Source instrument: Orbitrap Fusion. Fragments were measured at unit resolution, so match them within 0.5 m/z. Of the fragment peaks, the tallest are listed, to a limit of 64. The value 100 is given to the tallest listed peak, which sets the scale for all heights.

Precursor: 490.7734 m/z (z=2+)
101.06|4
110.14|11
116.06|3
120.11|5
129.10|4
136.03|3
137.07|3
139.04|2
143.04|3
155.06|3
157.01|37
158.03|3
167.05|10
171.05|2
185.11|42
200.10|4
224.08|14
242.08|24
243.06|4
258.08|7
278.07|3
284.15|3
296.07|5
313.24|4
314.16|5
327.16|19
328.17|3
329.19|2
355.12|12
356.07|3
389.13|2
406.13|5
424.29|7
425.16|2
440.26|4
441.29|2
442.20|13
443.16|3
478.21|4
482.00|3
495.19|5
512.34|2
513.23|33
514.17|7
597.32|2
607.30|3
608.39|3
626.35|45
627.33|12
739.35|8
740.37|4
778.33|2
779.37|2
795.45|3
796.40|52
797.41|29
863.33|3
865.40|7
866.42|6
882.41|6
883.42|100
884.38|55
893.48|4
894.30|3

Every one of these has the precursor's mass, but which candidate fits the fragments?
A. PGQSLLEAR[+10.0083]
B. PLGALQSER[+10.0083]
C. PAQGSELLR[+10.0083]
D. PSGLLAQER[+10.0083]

D = PSGLLAQER[+10.0083].

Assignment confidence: confident
Peak annotations: y2 = 314.16 | y3 = 442.20 | y4 = 513.23 | y5 = 626.35 | y6 = 739.35 | y7 = 796.40 | y8 = 883.42 | b3 = 242.08 | b4 = 355.12 | y3-H2O = 424.29 | y4-H2O = 495.19 | y5-H2O = 608.39 | y8-H2O = 865.40 | b3-H2O = 224.08 | a2 = 157.01 | a4 = 327.16 | a5 = 440.26 | b2-H2O or y1-H2O = 167.05 | y1 or b2 = 185.11 | b4 13C = 356.07 | y3 13C = 443.16 | y4 13C = 514.17 | y5 13C = 627.33 | y6 13C = 740.37 | y7 13C = 797.41 | y8 13C = 884.38